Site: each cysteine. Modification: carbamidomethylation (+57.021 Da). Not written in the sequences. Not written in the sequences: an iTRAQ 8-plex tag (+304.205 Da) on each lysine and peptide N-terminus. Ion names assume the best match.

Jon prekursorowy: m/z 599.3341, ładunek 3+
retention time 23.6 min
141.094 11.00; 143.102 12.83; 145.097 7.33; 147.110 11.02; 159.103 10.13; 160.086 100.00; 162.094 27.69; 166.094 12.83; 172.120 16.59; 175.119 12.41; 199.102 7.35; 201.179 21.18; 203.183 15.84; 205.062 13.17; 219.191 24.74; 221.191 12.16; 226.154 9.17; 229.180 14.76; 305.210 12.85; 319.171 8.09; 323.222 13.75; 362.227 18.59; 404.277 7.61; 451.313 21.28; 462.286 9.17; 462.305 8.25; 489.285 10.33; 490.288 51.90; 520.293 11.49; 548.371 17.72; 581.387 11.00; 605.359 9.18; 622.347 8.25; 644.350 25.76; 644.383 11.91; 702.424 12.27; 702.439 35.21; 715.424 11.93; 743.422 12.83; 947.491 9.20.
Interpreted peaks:
451.313	y1+
548.371	y2+
702.439	y4+
362.227	b1+
490.288	b2+
644.350	b4+
743.422	b5+
947.491	b7+
462.305	a2+
305.210	tag ion
Suggested sequence: GQPGVM(ox)GFPGPK
Confidence in the match: 99%
PTMs: oxidation on M6
Calculated monoisotopic mass: 1794.9912 Da
Precursor mass error: -6.0 ppm
Share of listed intensity explained: 31%
Backbone bonds with an ion: 8 of 11
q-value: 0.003
Precursor neutral mass: 1794.980 Da
Order not fixed by the main ion series: P3-G4, M6-G7, P9-G10

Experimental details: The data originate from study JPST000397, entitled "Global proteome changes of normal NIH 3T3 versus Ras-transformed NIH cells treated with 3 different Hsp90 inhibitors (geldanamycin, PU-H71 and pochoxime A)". Taxon: Mus musculus. The sample: material: cultured fibroblast cells; time: 24 h treatment; medium: DMEM with 10% fetal bovine serum; mixed in run: normal NIH-3T3 and Ras-transformed NIH-3T3 cells treated with vehicle (DMSO), geldanamycin, PU-H71 or pochoxime A. The protein sample was treated with trypsin for digestion. Instrument | TripleTOF 5600.